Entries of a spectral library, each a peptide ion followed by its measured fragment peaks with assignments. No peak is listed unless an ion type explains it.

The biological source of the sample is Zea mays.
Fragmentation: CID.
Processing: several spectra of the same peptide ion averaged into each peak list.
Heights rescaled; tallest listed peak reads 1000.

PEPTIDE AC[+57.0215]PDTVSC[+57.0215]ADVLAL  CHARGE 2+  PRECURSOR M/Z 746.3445
232.07:207 b2
316.22:129 y3
434.13:445 internal SC[+57.0215]AD
527.19:138 b5-18
545.20:198 b5
626.25:416 b6-18
644.26:1000 b6
731.29:425 b7
830.39:110 y8-18
848.40:177 y8
891.33:155 b8
962.36:112 b9
963.36:134 b9 M+1
1059.36:127 b10-18
1077.38:784 b10
1148.45:143 a11
1176.45:755 b11
1289.53:120 b12
Est. probability: 99%

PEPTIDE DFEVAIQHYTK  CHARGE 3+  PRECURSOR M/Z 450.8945
235.10:410 a2
263.10:168 b2
266.12:104 y4-17^2
301.12:96 internal HY
392.14:158 b3
395.21:161 y6^2
411.22:122 y3
429.18:125 internal QHY
430.73:302 y7^2
480.27:230 y8^2
480.76:158 y8^2 M+1
530.27:102 y4-18
535.78:241 y9-18^2
536.28:287 y9-18^2 M+1
544.78:68 y9^2
548.28:320 y4
658.32:160 y5-18
659.31:270 y5-17
676.33:650 y5
789.41:354 y6
842.44:78 y7-18
843.41:122 y7-17
860.45:1000 y7
959.52:63 y8
Est. probability: 99%